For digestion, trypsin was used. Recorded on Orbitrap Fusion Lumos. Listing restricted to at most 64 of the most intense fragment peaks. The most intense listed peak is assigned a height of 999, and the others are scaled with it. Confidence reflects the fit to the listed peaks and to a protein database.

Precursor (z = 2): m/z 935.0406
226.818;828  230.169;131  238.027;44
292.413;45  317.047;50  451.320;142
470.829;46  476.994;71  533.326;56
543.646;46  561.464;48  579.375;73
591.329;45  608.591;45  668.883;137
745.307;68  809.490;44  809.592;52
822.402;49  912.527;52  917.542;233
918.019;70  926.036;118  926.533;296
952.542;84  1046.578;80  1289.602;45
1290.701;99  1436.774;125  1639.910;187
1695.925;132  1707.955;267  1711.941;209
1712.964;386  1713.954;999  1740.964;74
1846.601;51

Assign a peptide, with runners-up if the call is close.
[TMTpro]-LDRIDELMQK[TMTpro]
Assignment confidence: 99%
Alternatives: none close

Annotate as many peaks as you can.
451.320 y1
533.326 b2
579.375 y2
668.883 y8 2+
917.542 b5
926.036 precursor-H2O 2+
926.533 precursor-NH3 2+
952.542 y5
1046.578 b6
1290.701 b8